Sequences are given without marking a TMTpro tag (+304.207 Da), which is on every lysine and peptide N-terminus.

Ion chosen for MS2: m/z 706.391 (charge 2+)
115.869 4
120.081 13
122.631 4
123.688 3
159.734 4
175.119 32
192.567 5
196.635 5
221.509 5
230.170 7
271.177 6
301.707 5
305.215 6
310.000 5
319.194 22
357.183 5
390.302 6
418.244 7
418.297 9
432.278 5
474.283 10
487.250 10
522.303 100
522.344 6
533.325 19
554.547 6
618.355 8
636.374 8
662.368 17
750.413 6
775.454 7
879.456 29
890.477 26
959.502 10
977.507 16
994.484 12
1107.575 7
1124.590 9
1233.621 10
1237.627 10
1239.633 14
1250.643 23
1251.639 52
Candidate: IDEIDSFLR
Conf.: confident, 99%
PTMs: only the fixed ones
Molecular formula: C57[13C]7H103N13[15N]2O20
Calculated monoisotopic mass: 1410.7679 Da
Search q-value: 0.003
Organism: Mus musculus
Order taken from the database: F7-L8
Labelled peaks: 522.303 (y4), 175.119 (y1), 879.456 (y7), 890.477 (b5), 533.325 (b2), 662.368 (b3), 977.507 (b6), 120.081 (imm F), 994.484 (y8), 959.502 (b6-H2O), 418.297 (b1), 418.244 (y3-NH3), 775.454 (b4), 305.215 (cleaved tag), 390.302 (a1), 271.177 (y2-NH3), 750.413 (y6)

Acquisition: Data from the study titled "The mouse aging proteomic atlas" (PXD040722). The sample is from Mus musculus. Proteolysis: trypsin. Spectra were acquired on Orbitrap Fusion Lumos.